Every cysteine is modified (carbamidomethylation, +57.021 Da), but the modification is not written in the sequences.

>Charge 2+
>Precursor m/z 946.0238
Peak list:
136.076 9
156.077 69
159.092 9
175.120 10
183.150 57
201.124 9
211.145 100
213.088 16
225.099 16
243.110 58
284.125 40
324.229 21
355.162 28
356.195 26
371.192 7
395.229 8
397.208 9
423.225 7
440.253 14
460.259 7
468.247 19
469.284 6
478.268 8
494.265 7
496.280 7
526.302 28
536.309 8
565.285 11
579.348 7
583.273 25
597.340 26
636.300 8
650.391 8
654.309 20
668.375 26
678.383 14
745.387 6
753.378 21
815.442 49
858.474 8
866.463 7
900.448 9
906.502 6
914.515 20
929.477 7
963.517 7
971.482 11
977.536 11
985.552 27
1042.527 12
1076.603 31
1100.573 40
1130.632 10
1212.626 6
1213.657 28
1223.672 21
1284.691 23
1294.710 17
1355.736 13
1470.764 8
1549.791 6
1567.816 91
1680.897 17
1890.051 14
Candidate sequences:
  LPLPDAALDAVFAAGLLSH (prob. 0.99)
Mods: none; Chemical formula: C88H139N21O25; Calculated monoisotopic mass: 1890.0251 Da; Mass error: +4.2 ppm; Explained intensity: 81%; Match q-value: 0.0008; Source protein: Demethylrebeccamycin-D-glucose O-methyltransferase (rebM2, A0ABY3YUJ3); Residues: 111-129; Organism: Streptomyces rimosus; Cleavage: one end was not made by the enzyme; Stretches of unproven order: L1-P2
Peak annotations: 156.077 = y1; 183.150 = a2; 201.124 = int(LS); 211.145 = b2; 213.088 = int(PD); 225.099 = y2-H2O; 243.110 = y2; 284.125 = int(PDA); 324.229 = b3; 355.162 = int(PDAA); 356.195 = y3; 371.192 = int(DAAL); 397.208 = int(LPDA); 423.225 = int(PLPD); 468.247 = int(PDAAL); 469.284 = y4; 494.265 = int(PLPDA); 526.302 = y5; 536.309 = b5; 583.273 = int(PDAALD); 597.340 = y6; 650.391 = a7; 668.375 = y7; 678.383 = b7; 815.442 = y8; 906.502 = b9; 914.515 = y9; 977.536 = b10; 985.552 = y10; 1076.603 = b11; 1100.573 = y11; 1213.657 = y12; 1223.672 = b12; 1284.691 = y13; 1294.710 = b13; 1355.736 = y14; 1470.764 = y15; 1567.816 = y16; 1680.897 = y17

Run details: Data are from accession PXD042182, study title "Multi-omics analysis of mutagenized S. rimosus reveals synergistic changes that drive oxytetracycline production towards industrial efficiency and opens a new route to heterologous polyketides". The sample analysed here came from Streptomyces rimosus subsp. rimosus. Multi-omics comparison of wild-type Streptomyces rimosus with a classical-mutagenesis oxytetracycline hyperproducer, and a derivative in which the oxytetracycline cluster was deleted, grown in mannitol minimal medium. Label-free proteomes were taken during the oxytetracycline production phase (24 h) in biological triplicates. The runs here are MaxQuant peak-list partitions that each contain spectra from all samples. Sample conditions: material: cells. Digestion of the proteins employed trypsin. Instrument used: Q Exactive HF. Fragment m/z values are singly charged equivalents where a charge could be assigned, and as recorded otherwise.